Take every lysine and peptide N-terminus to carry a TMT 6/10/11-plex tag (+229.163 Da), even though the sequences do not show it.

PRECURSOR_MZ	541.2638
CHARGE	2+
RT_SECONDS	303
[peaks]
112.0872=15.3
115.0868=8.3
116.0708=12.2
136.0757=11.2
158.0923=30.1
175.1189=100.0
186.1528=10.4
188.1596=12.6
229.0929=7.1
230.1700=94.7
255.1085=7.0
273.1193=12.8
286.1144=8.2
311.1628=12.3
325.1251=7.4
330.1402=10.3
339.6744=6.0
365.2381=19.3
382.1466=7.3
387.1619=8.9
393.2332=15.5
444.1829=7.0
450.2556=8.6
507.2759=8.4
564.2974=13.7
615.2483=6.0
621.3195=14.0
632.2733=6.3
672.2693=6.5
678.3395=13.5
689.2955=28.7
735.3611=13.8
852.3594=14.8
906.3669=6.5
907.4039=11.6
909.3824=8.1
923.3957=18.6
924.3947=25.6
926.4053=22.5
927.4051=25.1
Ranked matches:
#1 YGGGGGGGDR, confident
PTMs: only the fixed ones; Chemical formula: C41[13C]4H69N14[15N]O16; Mass error: -1.9 ppm; Explained intensity: 69%; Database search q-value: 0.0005; From protein: RRM domain-containing protein (KIW84_074271, A0A9D4VTL5); Location: 178-187; Taxon: Pisum sativum; Observed mass: 1080.513 Da
Peak assignments: 175.1189 y1, 632.2733 y8, 689.2955 y9, 393.2332 b1, 450.2556 b2, 507.2759 b3, 564.2974 b4, 621.3195 b5, 678.3395 b6, 735.3611 b7, 907.4039 b9, 158.0923 y1-NH3, 273.1193 y2-NH3, 330.1402 y3-NH3, 387.1619 y4-NH3, 444.1829 y5-NH3, 615.2483 y8-NH3, 672.2693 y9-NH3, 365.2381 a1, 229.0929 int GGGG, 112.0872 immonium R-NH3, 136.0757 immonium Y, 230.1700 tag ion

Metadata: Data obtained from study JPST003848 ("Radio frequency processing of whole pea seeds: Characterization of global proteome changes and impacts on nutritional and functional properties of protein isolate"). This sample is of Lathyrus oleraceus subsp. oleraceus origin. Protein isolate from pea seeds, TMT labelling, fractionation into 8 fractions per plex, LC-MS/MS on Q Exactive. Sample conditions: material: seed protein isolate. The protein sample was treated with trypsin for digestion. Precursors were fragmented using HCD; instrument: Q Exactive.